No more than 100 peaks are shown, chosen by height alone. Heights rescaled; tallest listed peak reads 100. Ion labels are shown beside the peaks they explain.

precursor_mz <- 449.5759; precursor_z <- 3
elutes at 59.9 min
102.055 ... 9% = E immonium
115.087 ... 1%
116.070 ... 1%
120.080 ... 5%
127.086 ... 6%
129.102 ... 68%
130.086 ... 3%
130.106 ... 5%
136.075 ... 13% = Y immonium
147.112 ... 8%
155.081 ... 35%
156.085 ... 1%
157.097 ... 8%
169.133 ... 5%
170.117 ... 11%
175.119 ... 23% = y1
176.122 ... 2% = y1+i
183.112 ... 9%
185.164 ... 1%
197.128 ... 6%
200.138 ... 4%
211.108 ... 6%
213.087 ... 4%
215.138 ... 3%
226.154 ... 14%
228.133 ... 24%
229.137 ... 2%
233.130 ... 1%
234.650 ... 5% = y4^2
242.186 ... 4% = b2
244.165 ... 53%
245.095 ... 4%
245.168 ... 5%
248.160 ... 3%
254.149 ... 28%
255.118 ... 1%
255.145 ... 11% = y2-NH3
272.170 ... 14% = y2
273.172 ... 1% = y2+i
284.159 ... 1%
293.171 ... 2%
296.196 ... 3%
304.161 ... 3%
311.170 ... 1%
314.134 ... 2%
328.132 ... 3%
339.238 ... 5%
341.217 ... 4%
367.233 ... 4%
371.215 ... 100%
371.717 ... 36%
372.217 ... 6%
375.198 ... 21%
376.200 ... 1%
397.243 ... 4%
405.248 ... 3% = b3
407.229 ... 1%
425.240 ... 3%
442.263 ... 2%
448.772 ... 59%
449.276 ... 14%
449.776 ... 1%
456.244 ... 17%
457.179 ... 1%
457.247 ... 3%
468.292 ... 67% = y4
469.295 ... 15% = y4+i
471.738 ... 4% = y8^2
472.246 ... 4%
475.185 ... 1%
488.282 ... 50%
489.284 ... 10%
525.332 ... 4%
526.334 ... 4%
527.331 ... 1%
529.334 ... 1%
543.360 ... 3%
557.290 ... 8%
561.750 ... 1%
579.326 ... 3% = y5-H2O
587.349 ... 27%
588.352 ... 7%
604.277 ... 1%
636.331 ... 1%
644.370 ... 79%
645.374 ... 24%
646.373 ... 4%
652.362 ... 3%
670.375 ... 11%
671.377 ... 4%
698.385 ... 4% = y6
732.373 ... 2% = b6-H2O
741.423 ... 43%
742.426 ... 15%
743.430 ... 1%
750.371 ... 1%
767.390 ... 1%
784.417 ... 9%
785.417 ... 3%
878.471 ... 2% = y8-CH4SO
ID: LKYPM[+15.9949]TEPVPR - 0.99
Modifications: oxidation on M5
Formula: C61H99N15O17S
Theoretical neutral mass: 1345.7064 Da
Mass error: -0.4 ppm
Share of listed intensity explained: 16%
Protein's organism: Saccharomyces cerevisiae
Precursor neutral mass: 1345.706 Da
Residues whose order the peaks leave open: L1-K2, P4-M5, T6-E7, P8-V9

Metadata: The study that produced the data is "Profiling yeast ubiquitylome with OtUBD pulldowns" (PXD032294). Sample: Saccharomyces cerevisiae. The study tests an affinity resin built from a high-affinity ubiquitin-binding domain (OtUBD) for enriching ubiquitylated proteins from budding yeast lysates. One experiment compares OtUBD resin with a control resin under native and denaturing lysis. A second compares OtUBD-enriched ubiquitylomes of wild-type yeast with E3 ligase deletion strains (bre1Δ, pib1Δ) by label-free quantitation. The sample: material: whole cell lysate, affinity pulldown eluate; medium: YPD; time: mid-exponential phase. Proteolytic enzyme: trypsin. Instrument: Q Exactive.